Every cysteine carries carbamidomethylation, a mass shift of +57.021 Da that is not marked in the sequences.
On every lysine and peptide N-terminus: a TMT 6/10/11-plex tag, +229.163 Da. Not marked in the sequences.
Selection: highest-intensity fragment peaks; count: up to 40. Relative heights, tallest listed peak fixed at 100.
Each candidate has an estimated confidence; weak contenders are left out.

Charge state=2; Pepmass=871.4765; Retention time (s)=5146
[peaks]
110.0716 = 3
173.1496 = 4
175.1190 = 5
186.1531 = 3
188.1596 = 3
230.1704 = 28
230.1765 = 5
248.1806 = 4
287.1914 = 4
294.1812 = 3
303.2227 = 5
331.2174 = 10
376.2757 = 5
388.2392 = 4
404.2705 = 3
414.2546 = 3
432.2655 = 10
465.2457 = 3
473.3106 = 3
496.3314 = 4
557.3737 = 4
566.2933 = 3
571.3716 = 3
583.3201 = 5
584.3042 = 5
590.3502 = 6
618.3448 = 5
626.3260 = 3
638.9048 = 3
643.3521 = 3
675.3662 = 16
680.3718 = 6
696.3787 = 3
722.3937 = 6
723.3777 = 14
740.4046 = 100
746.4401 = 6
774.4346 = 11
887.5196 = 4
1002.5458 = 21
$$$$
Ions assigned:
- 175.1190: y1+ +R
- 643.3521: y6+
- 740.4046: y7+ +P
- 331.2174: b1+ +T
- 432.2655: b2+ +T
- 618.3448: b3+ +W
- 675.3662: b4+ +G
- 774.4346: b5+ +V
- 887.5196: b6+ +L
- 1002.5458: b7+ +D
- 626.3260: y6-NH3+
- 722.3937: y7-H2O+
- 723.3777: y7-NH3+
- 414.2546: b2-H2O+
- 303.2227: a1+
- 404.2705: a2+
- 590.3502: a3+
- 746.4401: a5+
- 294.1812: internal PPV
- 465.2457: internal PPVGN
- 566.2933: internal PPVGNT
- 230.1704: cleaved tag
Call: TTWGVLDPPVGNTR (confidence 99%)
Error: +1.3 ppm
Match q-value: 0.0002
From protein: Serine/threonine-protein phosphatase 6 regulatory subunit 3 (PPP6R3, Q5H9R7)
Stretches of unproven order: P9-T13

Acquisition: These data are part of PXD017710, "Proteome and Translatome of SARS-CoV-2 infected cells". Species sampled: Homo sapiens. Digestion enzyme: trypsin. Mass spectrometer Q Exactive HF, fragmentation HCD.